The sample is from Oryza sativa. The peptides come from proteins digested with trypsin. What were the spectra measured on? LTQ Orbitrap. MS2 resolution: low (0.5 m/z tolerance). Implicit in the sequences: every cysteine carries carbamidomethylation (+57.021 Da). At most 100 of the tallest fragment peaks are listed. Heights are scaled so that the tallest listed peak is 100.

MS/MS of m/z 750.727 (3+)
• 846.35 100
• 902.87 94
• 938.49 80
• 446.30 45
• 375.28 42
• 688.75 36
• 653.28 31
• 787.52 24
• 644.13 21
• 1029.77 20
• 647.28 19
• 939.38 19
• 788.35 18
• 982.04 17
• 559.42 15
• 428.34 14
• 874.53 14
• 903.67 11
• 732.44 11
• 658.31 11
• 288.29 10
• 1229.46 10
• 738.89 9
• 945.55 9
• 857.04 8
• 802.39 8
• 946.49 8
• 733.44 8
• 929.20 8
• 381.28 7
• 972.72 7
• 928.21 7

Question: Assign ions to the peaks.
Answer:
288.29	y(2)
375.28	y(3)
428.34	y(4)-H2O
446.30	y(4)
559.42	y(5)
647.28	b(6)
653.28	b(12)^2
658.31	y(6)
688.75	b(13)^2
732.44	b(14)^2
787.52	y(7)
802.39	y(15)^2
846.35	b(16)^2
874.53	y(8)
902.87	b(17)^2
938.49	b(18)^2
945.55	y(9)
982.04	b(19)^2
1029.77	b(20)-H2O^2

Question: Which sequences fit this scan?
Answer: SPADYLPLFETAASEVLASLR
Confidence in the match: confident

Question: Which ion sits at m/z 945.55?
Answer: At m/z 945.55 the ion is y(9), which denotes the last 9 residues (ASEVLASLR), charge 1+.

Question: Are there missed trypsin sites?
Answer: None present.

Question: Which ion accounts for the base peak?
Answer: m/z 846.35 is identified as b(16)^2, representing the first 16 residues (SPADYLPLFETAASEV), charge 2+.

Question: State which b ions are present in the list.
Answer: b6, b12, b13, b14, b16, b17, b18 and b19.